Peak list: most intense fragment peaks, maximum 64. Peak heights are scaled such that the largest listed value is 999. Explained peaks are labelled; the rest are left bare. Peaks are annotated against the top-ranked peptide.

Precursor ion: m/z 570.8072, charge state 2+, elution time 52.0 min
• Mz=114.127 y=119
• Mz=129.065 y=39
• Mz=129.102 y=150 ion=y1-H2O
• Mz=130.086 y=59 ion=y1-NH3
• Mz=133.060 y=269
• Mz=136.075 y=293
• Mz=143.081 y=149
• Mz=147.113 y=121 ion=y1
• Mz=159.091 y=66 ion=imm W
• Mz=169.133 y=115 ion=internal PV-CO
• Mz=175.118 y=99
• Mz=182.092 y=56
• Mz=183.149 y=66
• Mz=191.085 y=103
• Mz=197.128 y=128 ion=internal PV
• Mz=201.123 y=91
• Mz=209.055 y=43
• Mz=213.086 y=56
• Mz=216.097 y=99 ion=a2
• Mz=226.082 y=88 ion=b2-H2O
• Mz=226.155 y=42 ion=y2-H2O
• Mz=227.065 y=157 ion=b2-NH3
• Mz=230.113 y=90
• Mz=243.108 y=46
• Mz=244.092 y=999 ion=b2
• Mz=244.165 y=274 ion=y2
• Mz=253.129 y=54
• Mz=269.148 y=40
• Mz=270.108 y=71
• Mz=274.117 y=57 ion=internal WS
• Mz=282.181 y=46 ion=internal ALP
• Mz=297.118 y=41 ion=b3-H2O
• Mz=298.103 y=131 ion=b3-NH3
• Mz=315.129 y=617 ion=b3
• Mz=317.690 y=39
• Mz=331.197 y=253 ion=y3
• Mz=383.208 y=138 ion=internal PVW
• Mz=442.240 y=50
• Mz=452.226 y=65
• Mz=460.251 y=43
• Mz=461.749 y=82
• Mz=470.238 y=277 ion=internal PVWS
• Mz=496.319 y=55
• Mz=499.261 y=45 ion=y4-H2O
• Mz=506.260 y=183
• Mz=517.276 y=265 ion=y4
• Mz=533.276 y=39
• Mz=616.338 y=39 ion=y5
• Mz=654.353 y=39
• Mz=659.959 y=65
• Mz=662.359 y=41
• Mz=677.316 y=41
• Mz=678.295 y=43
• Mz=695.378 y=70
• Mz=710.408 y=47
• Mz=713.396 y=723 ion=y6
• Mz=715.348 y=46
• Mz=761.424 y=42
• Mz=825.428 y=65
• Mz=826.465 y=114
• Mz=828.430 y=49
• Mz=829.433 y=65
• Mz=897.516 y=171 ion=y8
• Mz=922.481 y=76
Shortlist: {"DQALPVWSPK": "99%"}
Modifications: none; Molecular formula: C53H81N13O15; Theoretical neutral mass: 1139.5975 Da; Precursor mass error: +2.0 ppm; Share of listed intensity explained: 63%; Organism: Homo sapiens

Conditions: Material from Homo sapiens was analysed. The protease used was trypsin. The peptide ions were fragmented by HCD.